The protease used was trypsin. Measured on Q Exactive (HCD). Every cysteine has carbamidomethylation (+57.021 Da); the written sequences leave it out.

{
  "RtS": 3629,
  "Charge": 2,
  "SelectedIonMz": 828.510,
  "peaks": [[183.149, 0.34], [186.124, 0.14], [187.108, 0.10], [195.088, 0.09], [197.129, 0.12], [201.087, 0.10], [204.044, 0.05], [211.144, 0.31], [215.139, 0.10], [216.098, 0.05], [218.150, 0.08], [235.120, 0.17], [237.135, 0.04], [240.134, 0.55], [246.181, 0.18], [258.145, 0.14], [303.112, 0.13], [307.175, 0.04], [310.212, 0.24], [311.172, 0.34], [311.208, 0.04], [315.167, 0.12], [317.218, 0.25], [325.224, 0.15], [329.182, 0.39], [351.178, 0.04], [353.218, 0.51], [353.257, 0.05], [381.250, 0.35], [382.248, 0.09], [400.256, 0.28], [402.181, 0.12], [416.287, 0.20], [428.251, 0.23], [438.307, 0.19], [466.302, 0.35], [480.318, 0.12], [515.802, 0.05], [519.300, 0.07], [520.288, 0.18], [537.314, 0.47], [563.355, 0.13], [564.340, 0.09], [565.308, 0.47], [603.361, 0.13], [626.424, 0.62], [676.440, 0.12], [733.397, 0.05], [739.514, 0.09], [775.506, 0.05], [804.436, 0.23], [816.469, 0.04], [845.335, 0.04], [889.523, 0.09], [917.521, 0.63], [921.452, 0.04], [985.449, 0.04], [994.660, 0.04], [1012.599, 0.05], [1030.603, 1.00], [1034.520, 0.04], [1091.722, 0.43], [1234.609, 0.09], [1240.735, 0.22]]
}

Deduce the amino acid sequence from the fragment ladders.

The precursor is at m/z 828.510, its charge is 2+, and its neutral mass is 1655.005 Da.

The y ladder begins at 19.018 (water plus a proton) and is read from the C-terminus:
y2 246.181: +227.163 = a gap, perhaps K + V
y3 317.218: +71.037 = A
y4 416.287: +99.069 = V
y6 626.424: +210.137 = a gap, perhaps L/I + P
y7 739.514: +113.090 = L/I
y? 994.660: +255.146 = unidentified residues
y? 1091.722: +97.062 = P
Difference between MH+ and the last y ion: 564.29 = unidentified residues

b ions, from the N-terminus, starting at a proton (1.007):
b2 215.139: +214.132 = a gap, perhaps L/I + T
b3 329.182: +114.043 = N
b4 428.251: +99.069 = V
b5 565.308: +137.057 = H
b7 733.397: +168.089 = a gap, perhaps A + P
b8 804.436: +71.039 = A
b9 917.521: +113.085 = L/I
b10 1030.603: +113.082 = L/I
b12 1240.735: +210.132 = a gap, perhaps L/I + P

b 733.397 plus y 994.660 differs from the neutral mass plus two protons by 71.04 = A

Sequence with mass gaps: [214.132]NVHPAALL[210.132]VA[227.163]. L = Leu or Ile.

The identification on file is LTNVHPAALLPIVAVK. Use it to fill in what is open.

LT weighs 214.132, for the gap of 214.132.
PI weighs 210.137, for the gap of 210.132.
VK weighs 227.163, for the gap of 227.163.
Its calculated mass is 1655.013 Da, and the precursor gives 1655.005.

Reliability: 90%
Peak labels:
- y2, 246.181
- y3, 317.218
- y4, 416.287
- y6, 626.424
- y7, 739.514
- y10, 994.660
- y11, 1091.722
- b2, 215.139
- b3, 329.182
- b4, 428.251
- b5, 565.308
- b7, 733.397
- b8, 804.436
- b9, 917.521
- b10, 1030.603
- b10^2, 515.802
- b12, 1240.735
- b2-H2O, 197.129
- b3-H2O, 311.172
- b10-H2O, 1012.599
- a4, 400.256
- a5, 537.314
- a9, 889.523
- internal LP-CO, 183.149
- internal LP, 211.144
- internal TN, 216.098
- internal HP, 235.120
- internal VH, 237.135
- internal PAA, 240.134
- internal PIV, 310.212
- internal TNV, 315.167
- internal NVH, 351.178
- internal PAAL, 353.218
- internal PIVA, 381.250
- internal PAALL, 466.302
- internal PIVAV, 480.318
- internal PAALLP, 563.355